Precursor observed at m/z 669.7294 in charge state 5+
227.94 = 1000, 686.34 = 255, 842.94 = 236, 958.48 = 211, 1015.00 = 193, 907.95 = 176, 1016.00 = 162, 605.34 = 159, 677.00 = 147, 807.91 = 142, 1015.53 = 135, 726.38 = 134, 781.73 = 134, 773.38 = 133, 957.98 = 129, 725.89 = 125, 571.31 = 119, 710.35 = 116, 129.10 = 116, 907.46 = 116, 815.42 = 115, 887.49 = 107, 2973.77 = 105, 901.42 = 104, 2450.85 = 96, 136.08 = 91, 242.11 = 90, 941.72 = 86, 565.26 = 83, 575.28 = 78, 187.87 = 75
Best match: KLDDVDSQTGSAVNTEAYSKNPHLQAYHQK
Estimated probability: 0.90
Chemical formula: C143H222N42O51 | Calculated mass: 3343.6069 Da | Mass error: +1.1 ppm | Matched intensity: 52% | Bonds covered: 12 of 29 | Observed mass: 3343.611 Da | Stretches of unproven order: K1-D4, G10-V13, A17-Y18, S19-H23, L24-K30
Labelled peaks: 887.49 (y7), 725.89 (y12^2+), 842.94 (y14^2+), 907.46 (y15^2+), 957.98 (y16^2+), 1015.00 (y17^2+), 677.00 (y17^3+), 781.73 (y21^3+), 815.42 (y22^3+), 958.48 (y26^3+), 571.31 (b5), 686.34 (b6), 773.38 (b7), 901.42 (b8), 129.10 (y1-H2O), 565.26 (b11-NH3^2+), 136.08 (Y immonium), 907.95 (y15^2+ 13C)

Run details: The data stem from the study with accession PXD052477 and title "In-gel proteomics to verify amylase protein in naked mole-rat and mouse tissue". The study covers Mus musculus and Heterocephalus glaber. Tissue homogenized in RIPA, SDS-PAGE, gel bands (22-65 kDa) excised, reduced, alkylated, trypsin digested, StageTip cleanup; nanoLC C18 on Orbitrap Exploris 480 with FAIMS (-40/-60 V), DDA top 12. Experimental condition: extract: in-gel tryptic digest. Proteolysis was carried out with trypsin. MS2 spectra: HCD, acquired on Orbitrap Exploris 480.